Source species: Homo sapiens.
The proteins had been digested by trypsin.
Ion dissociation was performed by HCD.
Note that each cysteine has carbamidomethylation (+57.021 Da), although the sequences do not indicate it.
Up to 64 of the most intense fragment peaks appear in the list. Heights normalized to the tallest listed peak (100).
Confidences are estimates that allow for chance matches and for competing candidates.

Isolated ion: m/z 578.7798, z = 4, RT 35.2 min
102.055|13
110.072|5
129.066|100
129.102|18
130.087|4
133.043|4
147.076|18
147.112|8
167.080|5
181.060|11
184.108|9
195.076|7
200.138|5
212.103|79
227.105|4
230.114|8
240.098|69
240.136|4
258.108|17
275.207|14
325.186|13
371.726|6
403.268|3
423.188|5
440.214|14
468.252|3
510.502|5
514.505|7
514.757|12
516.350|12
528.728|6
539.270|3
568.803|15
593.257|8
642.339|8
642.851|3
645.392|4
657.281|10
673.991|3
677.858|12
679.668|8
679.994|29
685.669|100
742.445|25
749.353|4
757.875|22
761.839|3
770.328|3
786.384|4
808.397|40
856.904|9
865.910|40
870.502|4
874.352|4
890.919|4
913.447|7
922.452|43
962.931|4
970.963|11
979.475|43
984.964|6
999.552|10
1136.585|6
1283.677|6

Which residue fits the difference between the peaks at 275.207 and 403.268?
The two peaks differ by 128.061; this matches glutamine (Q), residue mass 128.059.

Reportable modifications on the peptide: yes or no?
Yes. Reportable: acetylation on the N-terminus.

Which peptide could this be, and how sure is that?
[+42.0106]-SQPNLDTCAFHEQPELQKK (99%)

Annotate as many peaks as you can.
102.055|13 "a1"
110.072|5 "Imm-H"
129.066|100 "n/a"
129.102|18 "y1-H2O"
130.087|4 "y1-NH3"
133.043|4 "Imm-C(cam)"
147.076|18 "n/a"
147.112|8 "y1"
167.080|5 "n/a"
181.060|11 "n/a"
184.108|9 "internal PN-CO"
195.076|7 "n/a"
200.138|5 "n/a"
212.103|79 "internal PN"
227.105|4 "n/a"
230.114|8 "a2"
240.098|69 "b2-H2O"
240.136|4 "n/a"
258.108|17 "b2"
275.207|14 "y2"
325.186|13 "internal PNL"
371.726|6 "y6++"
403.268|3 "y3"
423.188|5 "n/a"
440.214|14 "internal PNLD"
468.252|3 "n/a"
510.502|5 "n/a"
514.505|7 "y17++++"
514.757|12 "y17++++ isotope"
516.350|12 "y4"
528.728|6 "n/a"
539.270|3 "y13+++"
568.803|15 "y9++"
593.257|8 "n/a"
642.339|8 "y10++"
642.851|3 "n/a"
645.392|4 "y5"
657.281|10 "b11++"
673.991|3 "n/a"
677.858|12 "y11++"
679.668|8 "n/a"
679.994|29 "n/a"
685.669|100 "y17+++"
742.445|25 "y6"
749.353|4 "y12-NH3++"
757.875|22 "y12++"
761.839|3 "n/a"
770.328|3 "n/a"
786.384|4 "n/a"
808.397|40 "y13++"
856.904|9 "y14-H2O++"
865.910|40 "y14++"
870.502|4 "y7"
874.352|4 "n/a"
890.919|4 "n/a"
913.447|7 "y15-H2O++"
922.452|43 "y15++"
962.931|4 "n/a"
970.963|11 "y16-NH3++"
979.475|43 "y16++"
984.964|6 "n/a"
999.552|10 "y8"
1136.585|6 "n/a"
1283.677|6 "y10"